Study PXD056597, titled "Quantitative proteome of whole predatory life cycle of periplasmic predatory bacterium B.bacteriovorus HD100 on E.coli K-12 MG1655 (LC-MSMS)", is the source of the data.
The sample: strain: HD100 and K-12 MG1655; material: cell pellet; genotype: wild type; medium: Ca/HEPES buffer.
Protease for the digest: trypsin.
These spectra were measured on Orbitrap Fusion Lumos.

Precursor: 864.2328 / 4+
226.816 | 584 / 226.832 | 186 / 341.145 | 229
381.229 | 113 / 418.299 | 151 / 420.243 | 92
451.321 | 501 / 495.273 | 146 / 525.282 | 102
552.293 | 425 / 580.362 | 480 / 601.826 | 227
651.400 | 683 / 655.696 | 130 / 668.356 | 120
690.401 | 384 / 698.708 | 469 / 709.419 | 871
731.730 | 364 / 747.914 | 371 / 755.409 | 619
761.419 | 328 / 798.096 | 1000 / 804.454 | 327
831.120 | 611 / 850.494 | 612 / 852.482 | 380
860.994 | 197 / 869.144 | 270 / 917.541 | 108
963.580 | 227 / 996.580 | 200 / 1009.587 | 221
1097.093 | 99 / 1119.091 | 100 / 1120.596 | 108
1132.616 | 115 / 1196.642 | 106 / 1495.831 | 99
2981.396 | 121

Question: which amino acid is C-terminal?
Residue: lysine (K).

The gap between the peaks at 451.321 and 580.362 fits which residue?
Peak-to-peak difference 129.041; matches glutamate (E), residue mass 129.043.

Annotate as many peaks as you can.
451.321: y1; 580.362: y2; 651.400: y3; 850.494: y5; 963.580: y6; 420.243: b1; 668.356: b3; 852.482: b5; 495.273: b6^2; 552.293: b7^2; 601.826: b8^2; 655.696: b12^3; 698.708: b13^3; 1097.093: b14^2; 731.730: b14^3; 1132.616: b15^2; 755.409: b15^3; 1196.642: b16^2; 798.096: b16^3; 831.120: b17^3; 381.229: y4-18^2

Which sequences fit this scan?
[TMTpro]-DFTIAHNVNSK[TMTpro]EEVAQVLAQAEK[TMTpro]
Probability correct: 99%

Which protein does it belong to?
VOC domain-containing protein (Bd3632, Q6MHB8), residues 78 to 100.